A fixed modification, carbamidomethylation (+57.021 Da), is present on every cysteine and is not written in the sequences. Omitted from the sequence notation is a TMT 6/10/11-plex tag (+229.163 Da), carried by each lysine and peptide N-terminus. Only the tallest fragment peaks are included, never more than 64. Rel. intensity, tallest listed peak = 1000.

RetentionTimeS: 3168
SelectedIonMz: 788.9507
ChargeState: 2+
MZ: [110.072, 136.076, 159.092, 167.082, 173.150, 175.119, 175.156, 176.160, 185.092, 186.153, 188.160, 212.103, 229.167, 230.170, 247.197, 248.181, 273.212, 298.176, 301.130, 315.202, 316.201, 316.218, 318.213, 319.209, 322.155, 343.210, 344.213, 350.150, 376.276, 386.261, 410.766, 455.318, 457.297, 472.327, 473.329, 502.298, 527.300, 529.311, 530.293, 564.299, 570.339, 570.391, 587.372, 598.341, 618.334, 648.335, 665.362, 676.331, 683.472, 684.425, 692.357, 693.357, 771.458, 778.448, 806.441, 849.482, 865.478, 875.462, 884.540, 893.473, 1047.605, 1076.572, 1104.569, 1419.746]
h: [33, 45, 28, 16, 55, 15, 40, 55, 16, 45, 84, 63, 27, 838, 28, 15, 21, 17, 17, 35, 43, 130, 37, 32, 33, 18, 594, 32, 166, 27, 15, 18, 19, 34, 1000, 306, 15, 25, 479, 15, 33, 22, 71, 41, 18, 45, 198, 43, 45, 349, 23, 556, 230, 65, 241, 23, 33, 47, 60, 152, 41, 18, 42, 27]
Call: NWYISPNPK
How sure: very strong
Not ruled out: nothing close
Modifications: only the fixed ones; Molecular formula: C69[13C]8H115N15[15N]2O18; Precursor mass error: +3.4 ppm; Share of listed intensity explained: 85%; Bonds covered: 8 of 8; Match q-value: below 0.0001; From protein: Collagen alpha-1(I) chain (Col1a1, P11087); Protein positions: 1300-1308; Organism: Mus musculus; Precursor neutral mass: 1575.887 Da
Annotation:
immonium Y: 136.08
immonium W: 159.09
internal SP-H2O: 167.08
internal SP: 185.09
internal PN: 212.10
tag ion: 230.17
internal ISP: 298.18
a1: 316.22
internal WY-CO: 322.16
b1: 344.21
internal WY: 350.15
y1: 376.28
y2-H2O: 455.32
y2: 473.33
a2: 502.30
b2: 530.29
y3: 587.37
a3: 665.36
b3-NH3: 676.33
y4: 684.43
b3: 693.36
y5: 771.46
a4: 778.45
b4: 806.44
a5: 865.48
b5-H2O: 875.46
y6: 884.54
b5: 893.47
y7: 1047.61
a7: 1076.57
b7: 1104.57

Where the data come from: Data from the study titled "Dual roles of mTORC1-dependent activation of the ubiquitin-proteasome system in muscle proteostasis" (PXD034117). Taxonomy: Mus musculus. For digestion, trypsin was used. The data come from Q Exactive HF.